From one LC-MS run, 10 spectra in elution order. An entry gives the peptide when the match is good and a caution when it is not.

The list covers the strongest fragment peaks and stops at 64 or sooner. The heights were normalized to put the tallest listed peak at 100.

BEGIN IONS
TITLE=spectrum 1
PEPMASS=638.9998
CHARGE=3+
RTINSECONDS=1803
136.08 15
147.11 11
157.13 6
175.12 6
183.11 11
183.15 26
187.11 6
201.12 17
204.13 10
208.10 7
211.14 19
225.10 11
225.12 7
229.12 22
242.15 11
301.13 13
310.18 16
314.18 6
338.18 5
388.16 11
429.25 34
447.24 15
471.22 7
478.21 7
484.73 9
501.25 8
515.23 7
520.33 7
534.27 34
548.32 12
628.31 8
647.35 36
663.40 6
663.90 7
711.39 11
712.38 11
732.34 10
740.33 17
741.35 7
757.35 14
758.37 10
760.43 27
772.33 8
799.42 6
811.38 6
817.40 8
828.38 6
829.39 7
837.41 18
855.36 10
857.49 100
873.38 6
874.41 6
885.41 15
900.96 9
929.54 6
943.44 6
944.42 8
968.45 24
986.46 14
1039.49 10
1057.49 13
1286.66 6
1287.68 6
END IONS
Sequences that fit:
1. LDVYHEQTAPLISHYK via the M+1 peak - confident, 99%
Calculated mass: 1912.9683 Da; Species: Anaerostipes caccae; Measured neutral mass: 1913.978 Da (M+1 peak)
Annotated peaks: imm. Y at 136.08 | y1 at 147.11 | int(PL-CO) at 183.15 | a2 at 201.12 | int(PL) at 211.14 | int(SH) at 225.10 | b2 at 229.12 | int(YH) at 301.13 | y2 at 310.18 | int(ISH) at 338.18 | int(SHY) at 388.16 | y7^2+ at 429.25 | y3 at 447.24 | b8-H2O^2+ at 484.73 | int(ISHY) at 501.25 | int(DVYH) at 515.23 | y4 at 534.27 | int(PLISH) at 548.32 | b5 at 628.31 | y5 at 647.35 | int(PLISHY) at 711.39 | y12^2+ at 712.38 | b6 at 757.35 | y6 at 760.43 | y7 at 857.49 | b7 at 885.41 | y15^2+ at 900.96 | b8-H2O at 968.45 | b8 at 986.46 | b9-H2O at 1039.49 | b9 at 1057.49 | y11 at 1286.66

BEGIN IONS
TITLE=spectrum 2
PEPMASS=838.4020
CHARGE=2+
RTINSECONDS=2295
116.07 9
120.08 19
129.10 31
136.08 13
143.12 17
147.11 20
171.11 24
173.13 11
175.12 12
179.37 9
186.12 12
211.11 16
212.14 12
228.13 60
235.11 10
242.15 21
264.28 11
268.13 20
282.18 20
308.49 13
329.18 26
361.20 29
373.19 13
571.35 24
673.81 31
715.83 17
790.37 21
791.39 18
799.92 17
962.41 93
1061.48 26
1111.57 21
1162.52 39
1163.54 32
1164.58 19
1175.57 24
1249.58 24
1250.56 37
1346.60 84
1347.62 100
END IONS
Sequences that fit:
1. INTPSTVGDNWEWR via the M+1 peak - confident, 99%
Calculated mass: 1673.7798 Da; Species: Anaerostipes caccae; Measured neutral mass: 1674.789 Da (M+1 peak)
Annotated peaks: y1 at 175.12 | b2-NH3 at 211.11 | b2 at 228.13 | b3 at 329.18 | y2 at 361.20 | y11^2+ at 673.81 | y12-NH3^2+ at 715.83 | y5 at 790.37 | y7 at 962.41 | y8 at 1061.48 | y9 at 1162.52 | y10 at 1249.58 | y11 at 1346.60

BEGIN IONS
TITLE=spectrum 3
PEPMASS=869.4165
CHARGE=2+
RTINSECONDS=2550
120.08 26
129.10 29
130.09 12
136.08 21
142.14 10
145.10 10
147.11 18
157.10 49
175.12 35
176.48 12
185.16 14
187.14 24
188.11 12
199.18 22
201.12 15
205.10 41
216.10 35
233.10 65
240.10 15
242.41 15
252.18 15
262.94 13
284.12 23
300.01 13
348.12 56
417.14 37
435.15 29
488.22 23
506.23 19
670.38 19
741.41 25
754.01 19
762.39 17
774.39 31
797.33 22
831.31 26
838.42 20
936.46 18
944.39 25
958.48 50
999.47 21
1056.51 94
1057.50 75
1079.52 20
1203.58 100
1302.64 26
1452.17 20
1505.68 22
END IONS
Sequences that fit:
1. TMDSVFGEEAC(+57.02)HILK via the M+1 peak - fairly confident, 90%
Calculated mass: 1735.7909 Da; Species: Anaerostipes caccae; Measured neutral mass: 1736.818 Da (M+1 peak)
Annotated peaks: imm. F at 120.08 | y1-H2O at 129.10 | y1-NH3 at 130.09 | y1 at 147.11 | a2 at 205.10 | b2 at 233.10 | b3 at 348.12 | b4-H2O at 417.14 | b4 at 435.15 | y5 at 670.38 | y6 at 741.41 | y9 at 1056.51 | y10 at 1203.58 | y11 at 1302.64

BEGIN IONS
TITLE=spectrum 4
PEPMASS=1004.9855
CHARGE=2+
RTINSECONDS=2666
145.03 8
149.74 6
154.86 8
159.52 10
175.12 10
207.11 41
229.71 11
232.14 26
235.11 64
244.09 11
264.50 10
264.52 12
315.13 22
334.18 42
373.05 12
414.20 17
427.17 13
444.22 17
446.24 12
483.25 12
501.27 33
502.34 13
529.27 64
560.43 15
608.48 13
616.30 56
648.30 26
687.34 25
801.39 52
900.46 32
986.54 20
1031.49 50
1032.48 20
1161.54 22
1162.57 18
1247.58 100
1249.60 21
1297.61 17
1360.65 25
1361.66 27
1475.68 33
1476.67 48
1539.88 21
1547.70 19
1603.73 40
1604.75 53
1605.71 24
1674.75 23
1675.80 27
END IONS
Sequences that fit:
1. SFVAGADISEMVNASPAEGR via the M+1 peak - confident, 99%
Calculated mass: 2006.9368 Da; Species: Anaerostipes caccae; Measured neutral mass: 2007.956 Da (M+1 peak)
Annotated peaks: y1 at 175.12 | a2 at 207.11 | y2 at 232.14 | b2 at 235.11 | int(GAD) at 244.09 | int(AGAD) at 315.13 | b3 at 334.18 | b5-H2O at 444.22 | y5 at 529.27 | y6 at 616.30 | b7 at 648.30 | y7 at 687.34 | y8 at 801.39 | y9 at 900.46 | y10 at 1031.49 | y12 at 1247.58 | y13 at 1360.65 | y13 iso1 at 1361.66 | y14 at 1475.68 | y14 iso1 at 1476.67 | y16 at 1603.73 | y17 at 1674.75

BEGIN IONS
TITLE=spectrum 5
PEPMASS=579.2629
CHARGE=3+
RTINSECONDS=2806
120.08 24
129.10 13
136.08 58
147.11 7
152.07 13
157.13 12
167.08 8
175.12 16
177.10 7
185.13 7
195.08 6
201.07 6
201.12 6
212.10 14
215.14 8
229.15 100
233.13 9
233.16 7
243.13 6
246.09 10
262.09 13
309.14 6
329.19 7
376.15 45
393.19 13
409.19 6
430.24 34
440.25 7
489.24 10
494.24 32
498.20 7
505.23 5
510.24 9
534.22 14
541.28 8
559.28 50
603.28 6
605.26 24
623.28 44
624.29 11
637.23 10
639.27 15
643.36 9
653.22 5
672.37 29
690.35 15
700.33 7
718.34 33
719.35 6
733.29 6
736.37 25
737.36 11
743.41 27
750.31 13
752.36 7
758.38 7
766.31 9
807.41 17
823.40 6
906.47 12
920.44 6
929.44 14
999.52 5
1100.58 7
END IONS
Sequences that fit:
1. M(+15.99)NPYDLYALETAM(+31.99)R - leaning, 65%
2. MNP(+15.99)YDLYALETAM(+31.99)R - doubtful, 5%
Same sequence; the site is what is uncertain.
Measured neutral mass: 1734.767 Da
Annotated peaks, taking the likeliest candidate: imm. Y at 136.08 | y1 at 175.12 | b2 at 262.09 | y3 at 409.19 | y4 at 510.24 | y9-H2O^2+ at 541.28 | b5 at 637.23 | y5 at 639.27 | b6-NH3 at 733.29 | b6 at 750.31 | y6 at 752.36 | y7 at 823.40

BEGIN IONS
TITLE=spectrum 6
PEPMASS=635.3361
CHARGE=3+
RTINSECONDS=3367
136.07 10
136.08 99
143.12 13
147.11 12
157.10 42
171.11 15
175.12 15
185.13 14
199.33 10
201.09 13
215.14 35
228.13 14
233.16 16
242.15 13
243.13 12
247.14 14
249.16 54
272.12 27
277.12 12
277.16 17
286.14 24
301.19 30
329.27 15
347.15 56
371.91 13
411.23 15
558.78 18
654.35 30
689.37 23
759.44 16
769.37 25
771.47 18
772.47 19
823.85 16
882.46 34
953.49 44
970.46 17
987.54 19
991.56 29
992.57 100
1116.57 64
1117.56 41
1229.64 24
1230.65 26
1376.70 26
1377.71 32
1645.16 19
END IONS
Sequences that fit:
1. GVEAAVFLYALDKDTYK via the M+1 peak - confident, 99%
Calculated mass: 1901.9775 Da; Species: Anaerostipes caccae; Measured neutral mass: 1902.986 Da (M+1 peak)
Annotated peaks: imm. Y at 136.08 | y1 at 147.11 | b2 at 157.10 | int(AAV) at 242.15 | int(EAA) at 272.12 | b3 at 286.14 | y3 at 411.23 | y9^2+ at 558.78 | y5 at 654.35 | b13^2+ at 689.37 | y6 at 769.37 | y7 at 882.46 | y8 at 953.49 | y9 at 1116.57 | y10 at 1229.64 | y11 at 1376.70 | y11 iso1 at 1377.71

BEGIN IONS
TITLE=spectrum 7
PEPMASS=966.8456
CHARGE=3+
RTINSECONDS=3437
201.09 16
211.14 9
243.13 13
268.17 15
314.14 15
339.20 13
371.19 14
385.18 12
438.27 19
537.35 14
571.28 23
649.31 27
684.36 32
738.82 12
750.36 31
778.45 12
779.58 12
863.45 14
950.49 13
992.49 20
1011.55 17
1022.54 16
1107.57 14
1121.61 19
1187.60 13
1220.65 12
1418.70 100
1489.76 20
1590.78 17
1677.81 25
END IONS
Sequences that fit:
1. AELEQIPGLAVVSTAPTDIEITSSEAQK via the M+1 peak - fairly confident, 90%
Calculated mass: 2896.4917 Da; Species: Anaerostipes caccae; Measured neutral mass: 2897.515 Da (M+1 peak)
Annotated peaks: b2 at 201.09 | int(IP) at 211.14 | int(EL) at 243.13 | int(IPG) at 268.17 | int(PTD) at 314.14 | int(QIP) at 339.20 | int(LEQ) at 371.19 | int(PGLAV) at 438.27 | b5 at 571.28 | y6 at 649.31 | b6 at 684.36 | y7 at 750.36 | y8 at 863.45 | y9 at 992.49 | b10 at 1022.54 | y22^2+ at 1107.57 | b11 at 1121.61 | y13 at 1418.70 | y15 at 1590.78 | y16 at 1677.81

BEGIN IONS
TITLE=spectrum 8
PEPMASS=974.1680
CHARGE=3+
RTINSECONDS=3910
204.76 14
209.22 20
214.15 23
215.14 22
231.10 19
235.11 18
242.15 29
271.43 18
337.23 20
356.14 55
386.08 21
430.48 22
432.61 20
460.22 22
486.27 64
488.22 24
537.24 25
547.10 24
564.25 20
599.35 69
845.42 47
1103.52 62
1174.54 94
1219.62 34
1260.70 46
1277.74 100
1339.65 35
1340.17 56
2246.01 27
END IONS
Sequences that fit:
1. QLLQELGREPLPEEIAEEMDIPVDR via the M+1 peak - fairly confident, 90%
Calculated mass: 2918.4695 Da; Species: Anaerostipes caccae; Measured neutral mass: 2919.482 Da (M+1 peak)
Annotated peaks: a2 at 214.15 | b2 at 242.15 | b3-H2O at 337.23 | int(PEE) at 356.14 | y4 at 486.27 | y5 at 599.35 | y7 at 845.42 | y9 at 1103.52 | y10 at 1174.54 | b11-NH3 at 1260.70 | b11 at 1277.74 | y23^2+ at 1339.65

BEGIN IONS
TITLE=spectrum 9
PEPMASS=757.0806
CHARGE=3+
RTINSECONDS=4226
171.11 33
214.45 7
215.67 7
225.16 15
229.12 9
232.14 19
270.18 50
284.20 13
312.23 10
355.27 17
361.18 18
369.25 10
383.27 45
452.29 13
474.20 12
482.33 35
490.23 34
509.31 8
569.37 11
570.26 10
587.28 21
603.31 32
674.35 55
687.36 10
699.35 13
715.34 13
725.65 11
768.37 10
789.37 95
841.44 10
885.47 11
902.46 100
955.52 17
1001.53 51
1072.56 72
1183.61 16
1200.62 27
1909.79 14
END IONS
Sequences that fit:
1. VAVLVSGGGTNLQAVIDAIEEGR via the M+1 peak - confident, 99%
Calculated mass: 2267.2121 Da; Species: Anaerostipes caccae; Measured neutral mass: 2268.220 Da (M+1 peak)
Annotated peaks: b2 at 171.11 | int(ID) at 229.12 | y2 at 232.14 | b3 at 270.18 | int(AVL) at 284.20 | int(VLV) at 312.23 | a4 at 355.27 | y3 at 361.18 | b4 at 383.27 | b5 at 482.33 | y4 at 490.23 | b6 at 569.37 | y5 at 603.31 | y6 at 674.35 | y7 at 789.37 | y8 at 902.46 | b11 at 955.52 | y9 at 1001.53 | y10 at 1072.56 | y11-NH3 at 1183.61 | y11 at 1200.62

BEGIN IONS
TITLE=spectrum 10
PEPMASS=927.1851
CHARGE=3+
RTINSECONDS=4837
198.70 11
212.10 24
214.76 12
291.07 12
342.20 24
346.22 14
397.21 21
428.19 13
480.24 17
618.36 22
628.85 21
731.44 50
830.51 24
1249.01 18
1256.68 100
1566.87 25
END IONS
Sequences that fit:
1. EVLFPLADIITPNVPEAEVLSGVSIR via the M+1 peak - tentative, 60%
Measured neutral mass: 2778.533 Da (M+1 peak)
Annotated peaks: int(PN) at 212.10 | b3 at 342.20 | int(PLAD) at 397.21 | y6 at 618.36 | y12^2+ at 628.85 | y7 at 731.44 | y8 at 830.51 | y12 at 1256.68

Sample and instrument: Organisms in this study: Anaerostipes caccae and Pseudoramibacter alactolyticus. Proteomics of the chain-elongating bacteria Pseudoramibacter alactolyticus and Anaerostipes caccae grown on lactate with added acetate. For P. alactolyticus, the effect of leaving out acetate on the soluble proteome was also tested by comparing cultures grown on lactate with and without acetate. For digestion, trypsin was used. Which instrument and fragmentation? Q Exactive and HCD.